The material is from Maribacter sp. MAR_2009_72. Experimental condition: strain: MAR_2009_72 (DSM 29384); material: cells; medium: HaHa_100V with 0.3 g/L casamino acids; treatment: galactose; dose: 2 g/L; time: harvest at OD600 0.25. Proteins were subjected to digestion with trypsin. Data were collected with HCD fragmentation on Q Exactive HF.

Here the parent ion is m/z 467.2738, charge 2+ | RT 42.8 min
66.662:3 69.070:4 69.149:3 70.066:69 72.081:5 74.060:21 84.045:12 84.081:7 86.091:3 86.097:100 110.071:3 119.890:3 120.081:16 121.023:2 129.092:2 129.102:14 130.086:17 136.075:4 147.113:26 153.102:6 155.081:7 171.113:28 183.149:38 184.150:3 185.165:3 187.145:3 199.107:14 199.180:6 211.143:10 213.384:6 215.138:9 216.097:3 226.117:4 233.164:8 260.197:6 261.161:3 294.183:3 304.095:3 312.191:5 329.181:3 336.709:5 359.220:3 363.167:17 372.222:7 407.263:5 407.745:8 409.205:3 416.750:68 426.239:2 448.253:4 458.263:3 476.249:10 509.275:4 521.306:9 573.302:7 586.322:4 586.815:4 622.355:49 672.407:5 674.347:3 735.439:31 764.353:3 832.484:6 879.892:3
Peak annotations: y1 (147.113) | y2 (260.197) | y3 (407.263) | y4 (521.306) | y5 (622.355) | y6 (735.439) | y7 (832.484) | y7²⁺ (416.750) | b2 (199.107) | b3 (312.191) | b6 (674.347) | y1-H2O (129.102) | y1-NH3 (130.086) | y6-H2O²⁺ (359.220) | y7-H2O²⁺ (407.745) | b3-H2O (294.183) | b5-H2O (509.275) | a1 (74.060) | a2 (171.113) | prec-H2O²⁺ (458.263) | internal-PI-CO (183.149) | internal-IT-CO (187.145) | internal-PI (211.143) | internal-IT (215.138) | internal-TN (216.097) | internal-FI-CO (233.164) | internal-FI (261.161) | internal-ITN (329.181) | internal-TNF (363.167) | internal-ITNF (476.249) | internal-PITNF (573.302) | imm P (70.066) | imm K-NH3 (84.081) | imm L/I (86.097) | imm F (120.081) | internal-PI-CO M+1 (184.150)
Candidates, best first: {"TPITNFIK": "99%"}
Modified residues: none; Formula: C44H72N10O12; Theoretical neutral mass: 932.5331 Da; Precursor mass error: -0.1 ppm; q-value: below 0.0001; Stretches of unproven order: none